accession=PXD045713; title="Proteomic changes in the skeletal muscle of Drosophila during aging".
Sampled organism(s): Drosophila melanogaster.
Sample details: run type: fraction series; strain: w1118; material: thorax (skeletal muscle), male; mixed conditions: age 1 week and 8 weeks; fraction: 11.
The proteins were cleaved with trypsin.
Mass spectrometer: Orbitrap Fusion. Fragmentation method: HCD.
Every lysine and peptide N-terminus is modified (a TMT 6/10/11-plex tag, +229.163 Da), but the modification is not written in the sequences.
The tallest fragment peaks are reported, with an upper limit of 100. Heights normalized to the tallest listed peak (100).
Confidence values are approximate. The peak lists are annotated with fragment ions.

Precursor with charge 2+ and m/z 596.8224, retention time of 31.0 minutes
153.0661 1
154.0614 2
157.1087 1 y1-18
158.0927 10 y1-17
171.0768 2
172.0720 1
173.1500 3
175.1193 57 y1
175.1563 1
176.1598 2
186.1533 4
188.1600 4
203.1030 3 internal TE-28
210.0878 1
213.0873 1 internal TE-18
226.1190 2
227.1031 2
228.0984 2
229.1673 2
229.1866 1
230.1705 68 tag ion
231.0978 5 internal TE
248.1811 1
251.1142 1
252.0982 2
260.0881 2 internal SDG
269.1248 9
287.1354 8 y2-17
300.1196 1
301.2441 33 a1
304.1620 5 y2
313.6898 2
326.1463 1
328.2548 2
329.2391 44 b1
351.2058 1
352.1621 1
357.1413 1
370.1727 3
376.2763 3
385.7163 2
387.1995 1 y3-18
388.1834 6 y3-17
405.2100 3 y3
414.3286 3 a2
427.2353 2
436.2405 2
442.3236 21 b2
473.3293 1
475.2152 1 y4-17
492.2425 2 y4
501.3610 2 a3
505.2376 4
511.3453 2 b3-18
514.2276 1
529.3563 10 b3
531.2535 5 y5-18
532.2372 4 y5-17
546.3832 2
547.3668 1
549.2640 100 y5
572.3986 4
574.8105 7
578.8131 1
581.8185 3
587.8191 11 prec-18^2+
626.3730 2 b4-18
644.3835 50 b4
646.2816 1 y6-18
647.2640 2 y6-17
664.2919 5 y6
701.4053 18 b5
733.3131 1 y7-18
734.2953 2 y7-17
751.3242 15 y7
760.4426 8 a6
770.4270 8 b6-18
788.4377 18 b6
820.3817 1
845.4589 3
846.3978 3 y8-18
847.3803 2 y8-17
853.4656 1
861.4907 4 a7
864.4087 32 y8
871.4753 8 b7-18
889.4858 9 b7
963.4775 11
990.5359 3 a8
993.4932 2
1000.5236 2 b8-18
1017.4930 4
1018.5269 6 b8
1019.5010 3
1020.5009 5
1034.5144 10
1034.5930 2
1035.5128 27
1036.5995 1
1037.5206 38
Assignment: VLSDGSTER
Estimated confidence: 0.99
Elemental formula: C46[13C]4H86N13[15N]O19; Calculated mass: 1191.6298 Da; Error: +0.4 ppm; Matched intensity: 76%; From protein: DUF753 domain-containing protein (Dmel\CG13492, Q8MLU9); Protein positions: 1999-2007; Protein's organism: Drosophila melanogaster; Residues whose order the peaks leave open: none